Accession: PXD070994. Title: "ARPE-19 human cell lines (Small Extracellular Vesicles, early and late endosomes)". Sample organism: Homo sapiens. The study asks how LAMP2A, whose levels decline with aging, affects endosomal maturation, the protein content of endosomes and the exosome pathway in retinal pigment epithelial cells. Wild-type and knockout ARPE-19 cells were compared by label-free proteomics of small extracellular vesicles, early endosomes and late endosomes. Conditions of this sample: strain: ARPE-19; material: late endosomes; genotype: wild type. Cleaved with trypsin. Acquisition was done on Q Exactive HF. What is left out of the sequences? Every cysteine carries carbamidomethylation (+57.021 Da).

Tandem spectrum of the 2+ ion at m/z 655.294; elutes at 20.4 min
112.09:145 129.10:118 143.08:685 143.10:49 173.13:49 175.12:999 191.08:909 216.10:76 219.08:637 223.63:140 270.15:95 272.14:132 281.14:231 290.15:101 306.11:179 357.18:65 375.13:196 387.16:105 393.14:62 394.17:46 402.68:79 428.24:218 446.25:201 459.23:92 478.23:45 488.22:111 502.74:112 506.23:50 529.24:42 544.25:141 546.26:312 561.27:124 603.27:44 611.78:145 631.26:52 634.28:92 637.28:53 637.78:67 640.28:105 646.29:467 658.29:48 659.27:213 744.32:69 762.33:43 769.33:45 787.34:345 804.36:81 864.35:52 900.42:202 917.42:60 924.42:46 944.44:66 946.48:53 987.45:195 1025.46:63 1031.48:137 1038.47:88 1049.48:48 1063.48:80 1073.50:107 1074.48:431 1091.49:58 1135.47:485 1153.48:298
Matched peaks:
175.12: y1 +R
290.15: y2 +D
446.25: y3 +R
561.27: y4 +D
804.36: y6 +QD
402.68: y6²⁺
459.23: y7²⁺ +L
502.74: y8²⁺ +S
1091.49: y9 +S
546.26: y9²⁺
611.78: y10²⁺ +M
219.08: b2 +SM
306.11: b3 +S
393.14: b4 +S
506.23: b5 +L
634.28: b6 +Q
864.35: b8 +DD
1135.47: b10 +RD
272.14: y2-H2O
428.24: y3-H2O
544.25: y4-NH3
658.29: y5-H2O
659.27: y5-NH3
787.34: y6-NH3
394.17: y6-NH3²⁺
900.42: y7-NH3
987.45: y8-NH3
1073.50: y9-H2O
1074.48: y9-NH3
603.27: y10-NH3²⁺
375.13: b4-H2O
488.22: b5-H2O
191.08: a2
646.29: precursor-H2O²⁺
357.18: int LQD
387.16: int DDR
112.09: Imm-R-NH3
Putative peptide: SMSSLQDDRDR
How sure: very high, 99%
Formula: C49H84N18O22S
Theoretical neutral mass: 1308.5728 Da
Matched intensity: 73%
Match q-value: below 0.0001
Source protein: Golgin subfamily B member 1 (GOLGB1, Q14789)
Residues: 2193-2203
Precursor neutral mass: 1308.573 Da
Stretches of unproven order: none